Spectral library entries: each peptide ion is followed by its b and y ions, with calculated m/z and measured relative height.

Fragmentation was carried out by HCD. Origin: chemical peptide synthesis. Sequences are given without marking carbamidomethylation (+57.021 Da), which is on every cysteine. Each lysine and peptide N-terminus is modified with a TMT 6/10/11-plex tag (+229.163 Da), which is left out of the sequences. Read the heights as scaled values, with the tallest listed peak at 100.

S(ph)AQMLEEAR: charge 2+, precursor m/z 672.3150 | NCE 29
	175.119, int 31 <y1>
	246.156, int 100 <y2>
	375.199, int 28 <y3>
	397.169, int 28 <b1>
	468.206, int 2 <b2>
	504.241, int 10 <y4>
	596.264, int 14 <b3>
	617.325, int 14 <y5>
	727.305, int 14 <b4>
	748.366, int 12 <y6>
	840.389, int 12 <b5>
	876.424, int 7 <y7>
	947.461, int 20 <y8>
	969.431, int 12 <b6>
	1098.474, int 17 <b7>
	1169.511, int 3 <b8>

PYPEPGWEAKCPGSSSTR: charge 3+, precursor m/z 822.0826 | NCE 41
	175.119, int 40 <y1>
	276.167, int 5 <y2>
	327.223, int 8 <b1>
	363.199, int 6 <y3>
	450.231, int 12 <y4>
	490.286, int 100 <b2>
	537.263, int 8 <y5>
	587.339, int 5 <b3>
	594.284, int 9 <y6>
	604.816, int 8 <y9(2+)>
	640.335, int 27 <y10(2+)>
	691.337, int 82 <y7>
	716.382, int 74 <b4>
	797.896, int 8 <y12(2+)>
	807.440, int 11 <b10(2+)>
	851.368, int 48 <y8>
	870.456, int 36 <b6>
	874.933, int 97 <y14(2+)>
	887.455, int 7 <b11(2+)>
	939.454, int 6 <y15(2+)>
	987.981, int 37 <y16(2+)>
	1051.525, int 6 <b15(2+)>
	1056.535, int 13 <b7>
	1145.564, int 7 <b17(2+)>
	1185.578, int 14 <b8>
	1208.625, int 13 <y9>
	1279.663, int 24 <y10>
	1408.705, int 12 <y11>
	1594.785, int 18 <y12>
	1651.806, int 8 <y13>
	1748.859, int 34 <y14>
	1974.954, int 9 <y16>

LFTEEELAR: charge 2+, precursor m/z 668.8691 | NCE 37
	175.119, int 100 <y1>
	246.156, int 9 <y2>
	343.254, int 47 <b1>
	359.240, int 32 <y3>
	488.283, int 27 <y4>
	490.323, int 21 <b2>
	591.370, int 14 <b3>
	617.325, int 25 <y5>
	720.413, int 36 <b4>
	746.368, int 15 <y6>
	847.416, int 34 <y7>
	849.456, int 45 <b5>
	978.498, int 82 <b6>
	994.484, int 73 <y8>
	1091.582, int 23 <b7>
	1162.619, int 21 <b8>

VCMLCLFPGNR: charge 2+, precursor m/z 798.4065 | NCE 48
	175.119, int 63 <y1>
	289.162, int 5 <y2>
	329.239, int 62 <b1>
	346.183, int 7 <y3>
	443.236, int 52 <y4>
	489.269, int 100 <b2>
	590.305, int 11 <y5>
	620.310, int 100 <b3>
	703.389, int 8 <y6>
	733.394, int 57 <b4>
	893.424, int 41 <b5>
	976.503, int 6 <y8>
	1107.544, int 6 <y9>
	1267.574, int 7 <y10>

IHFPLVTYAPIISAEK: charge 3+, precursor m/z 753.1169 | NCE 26
	314.194, int 2 <b3(2+)>
	362.721, int 3 <b4(2+)>
	376.276, int 12 <y1>
	388.739, int 3 <y5(2+)>
	419.263, int 17 <b5(2+)>
	468.797, int 26 <b6(2+)>
	480.313, int 4 <b2>
	493.808, int 53 <y7(2+)>
	505.318, int 27 <y2>
	519.321, int 30 <b7(2+)>
	529.326, int 9 <y8(2+)>
	576.355, int 25 <y3>
	600.853, int 29 <b8(2+)>
	627.382, int 19 <b3>
	636.371, int 100 <b9(2+)>
	663.387, int 61 <y4>
	684.898, int 16 <b10(2+)>
	741.440, int 24 <b11(2+)>
	776.472, int 35 <y5>
	797.982, int 9 <b12(2+)>
	837.518, int 4 <b5>
	841.498, int 5 <b13(2+)>
	889.556, int 6 <y6>
	936.587, int 10 <b6>
	941.537, int 2 <b15(2+)>
	986.608, int 96 <y7>
	1037.635, int 4 <b7>
	1057.646, int 12 <y8>
	1200.698, int 7 <b8>
	1220.709, int 3 <y9>
	1271.735, int 37 <b9>
	1321.756, int 3 <y10>
	1481.872, int 1 <b11>